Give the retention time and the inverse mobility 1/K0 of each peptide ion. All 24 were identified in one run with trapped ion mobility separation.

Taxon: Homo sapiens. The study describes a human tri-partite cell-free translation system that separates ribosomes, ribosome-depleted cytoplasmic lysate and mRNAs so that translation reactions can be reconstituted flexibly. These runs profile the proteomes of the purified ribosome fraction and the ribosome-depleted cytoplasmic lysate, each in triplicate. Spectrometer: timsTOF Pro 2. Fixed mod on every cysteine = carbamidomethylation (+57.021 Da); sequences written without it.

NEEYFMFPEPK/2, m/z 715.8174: 78.2 min, 1/K0 0.974
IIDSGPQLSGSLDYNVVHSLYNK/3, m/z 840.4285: 83.2 min, 1/K0 1.041
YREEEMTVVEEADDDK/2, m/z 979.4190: 42.3 min, 1/K0 1.062
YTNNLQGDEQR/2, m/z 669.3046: 17.0 min, 1/K0 0.923
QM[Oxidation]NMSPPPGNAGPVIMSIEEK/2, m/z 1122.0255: 72.7 min, 1/K0 1.205
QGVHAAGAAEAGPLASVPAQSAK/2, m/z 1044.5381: 45.5 min, 1/K0 1.180
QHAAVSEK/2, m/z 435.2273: 4.2 min, 1/K0 0.764
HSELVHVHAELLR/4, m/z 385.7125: 39.9 min, 1/K0 0.746
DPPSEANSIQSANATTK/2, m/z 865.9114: 29.6 min, 1/K0 1.044
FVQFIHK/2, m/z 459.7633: 40.6 min, 1/K0 0.810
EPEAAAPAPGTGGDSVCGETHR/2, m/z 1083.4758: 29.0 min, 1/K0 1.172
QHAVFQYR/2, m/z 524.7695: 23.6 min, 1/K0 0.868
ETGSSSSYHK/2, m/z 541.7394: 5.5 min, 1/K0 0.827
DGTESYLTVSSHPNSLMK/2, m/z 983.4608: 60.4 min, 1/K0 1.183
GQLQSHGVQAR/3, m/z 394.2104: 10.7 min, 1/K0 0.721
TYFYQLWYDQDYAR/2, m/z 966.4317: 93.1 min, 1/K0 1.140
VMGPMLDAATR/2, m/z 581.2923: 54.6 min, 1/K0 0.898
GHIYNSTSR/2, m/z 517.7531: 9.1 min, 1/K0 0.846
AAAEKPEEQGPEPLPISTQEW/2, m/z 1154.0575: 79.9 min, 1/K0 1.204
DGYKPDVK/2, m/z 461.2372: 14.7 min, 1/K0 0.800
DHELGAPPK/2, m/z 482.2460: 16.1 min, 1/K0 0.814
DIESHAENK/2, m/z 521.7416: 9.3 min, 1/K0 0.836
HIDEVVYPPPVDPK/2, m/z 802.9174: 56.9 min, 1/K0 1.116
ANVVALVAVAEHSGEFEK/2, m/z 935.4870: 82.3 min, 1/K0 1.213